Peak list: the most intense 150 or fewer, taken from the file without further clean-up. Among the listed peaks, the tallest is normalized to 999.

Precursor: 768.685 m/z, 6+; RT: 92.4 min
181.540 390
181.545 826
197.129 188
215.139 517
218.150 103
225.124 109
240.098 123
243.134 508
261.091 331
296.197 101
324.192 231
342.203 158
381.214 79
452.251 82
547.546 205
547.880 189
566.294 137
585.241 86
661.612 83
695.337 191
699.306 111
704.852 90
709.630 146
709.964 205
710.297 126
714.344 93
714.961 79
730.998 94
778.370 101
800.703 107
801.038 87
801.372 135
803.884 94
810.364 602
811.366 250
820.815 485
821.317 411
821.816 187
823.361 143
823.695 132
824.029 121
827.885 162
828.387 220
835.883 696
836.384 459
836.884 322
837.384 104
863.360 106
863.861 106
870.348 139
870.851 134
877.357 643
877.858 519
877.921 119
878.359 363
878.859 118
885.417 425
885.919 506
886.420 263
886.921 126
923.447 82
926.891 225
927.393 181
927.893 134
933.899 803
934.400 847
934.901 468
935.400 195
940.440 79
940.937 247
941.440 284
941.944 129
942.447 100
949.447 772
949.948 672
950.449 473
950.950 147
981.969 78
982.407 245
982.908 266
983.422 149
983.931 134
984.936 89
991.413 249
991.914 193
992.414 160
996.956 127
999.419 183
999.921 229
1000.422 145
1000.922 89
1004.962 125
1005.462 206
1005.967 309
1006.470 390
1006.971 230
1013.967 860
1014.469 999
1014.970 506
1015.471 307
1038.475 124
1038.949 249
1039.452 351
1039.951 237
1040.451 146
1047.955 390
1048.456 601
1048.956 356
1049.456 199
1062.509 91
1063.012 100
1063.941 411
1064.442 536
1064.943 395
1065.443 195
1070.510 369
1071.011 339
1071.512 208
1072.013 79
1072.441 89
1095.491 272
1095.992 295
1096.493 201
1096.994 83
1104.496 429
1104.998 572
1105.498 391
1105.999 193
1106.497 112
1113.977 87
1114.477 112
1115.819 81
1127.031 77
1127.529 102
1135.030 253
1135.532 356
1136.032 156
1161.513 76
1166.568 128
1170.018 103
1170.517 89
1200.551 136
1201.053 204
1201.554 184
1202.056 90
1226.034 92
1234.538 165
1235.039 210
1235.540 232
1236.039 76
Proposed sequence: EIVPYNMAHNAEHEAC[Carbamidomethyl]DLLMEIEQVDM[Oxidation]LEKDIDENAYAK
Confidence in the match: 99%
Also possible: none in contention
Modifications: carbamidomethylation on C16 and oxidation on M27
Formula: C196H304N50O70S4
Calculated mass: 4606.0648 Da
Intensity explained: 71%
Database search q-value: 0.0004
Precursor neutral mass: 4606.066 Da
Peak identities:
internal VP	197.13
a2	215.14
y2	218.15
b2-H2O	225.12
b2	243.13
internal ME	261.09
b3-H2O	324.19
b3	342.20
y3	381.21
y4	452.25
y5	566.29
y6	695.34
y12++	704.85
y13++	778.37
y20+++	800.70
y20+++ 13C	801.04
y20+++ 13C2	801.37
y14-CH4SO++	803.88
y7	810.36
y7 13C	811.37
b21+++	823.36
b21+++ 13C	823.70
b21+++ 13C2	824.03
y14++	835.88
y14++ 13C	836.38
y14++ 13C2	836.88
y14++ 13C3	837.38
y15++	885.42
y15++ 13C	885.92
y15++ 13C2	886.42
y15++ 13C3	886.92
y8	923.45
b16++	933.90
b16++ 13C	934.40
b16++ 13C2	934.90
b16++ 13C3	935.40
y16-H2O++	940.44
y16-NH3++	940.94
y16-NH3++ 13C	941.44
y16-NH3++ 13C2	941.94
y16-NH3++ 13C3	942.45
y16++	949.45
y16++ 13C	949.95
y16++ 13C2	950.45
y16++ 13C3	950.95
y17-CH4SO++	981.97
b17-H2O++	982.41
b17-H2O++ 13C	982.91
b17++	991.41
b17++ 13C	991.91
b17++ 13C2	992.41
y17-H2O++	1004.96
y17-NH3++	1005.46
y17-NH3++ 13C	1005.97
y17-NH3++ 13C2	1006.47
y17-NH3++ 13C3	1006.97
y17++	1013.97
y17++ 13C	1014.47
y17++ 13C2	1014.97
y17++ 13C3	1015.47
y9	1038.48
b18-H2O++	1038.95
b18-H2O++ 13C	1039.45
b18-H2O++ 13C2	1039.95
b18-H2O++ 13C3	1040.45
b18++	1047.96
b18++ 13C	1048.46
b18++ 13C2	1048.96
b18++ 13C3	1049.46
y18++	1070.51
y18++ 13C	1071.01
y18++ 13C2	1071.51
y18++ 13C3	1072.01
b19-H2O++	1095.49
b19-H2O++ 13C	1095.99
b19-H2O++ 13C2	1096.49
b19-H2O++ 13C3	1096.99
b19++	1104.50
b19++ 13C	1105.00
b19++ 13C2	1105.50
b19++ 13C3	1106.00
y19++	1135.03
y19++ 13C	1135.53
y19++ 13C2	1136.03
b20-NH3++	1161.51
y10	1166.57
b20++	1170.02
b20++ 13C	1170.52
y20++	1200.55
y20++ 13C	1201.05
y20++ 13C2	1201.55
y20++ 13C3	1202.06
b21++	1234.54
b21++ 13C	1235.04
b21++ 13C2	1235.54
b21++ 13C3	1236.04

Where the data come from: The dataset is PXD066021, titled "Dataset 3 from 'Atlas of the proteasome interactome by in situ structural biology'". The sample under study is from Homo sapiens. Experimental condition: strain: HCT116; material: cells; genotype: RPN11 biotin-TEV tagged knock-in; treatment: in situ SDA UV crosslinking. Peptides were produced with trypsin as the protease. The measurements were made on Orbitrap Eclipse.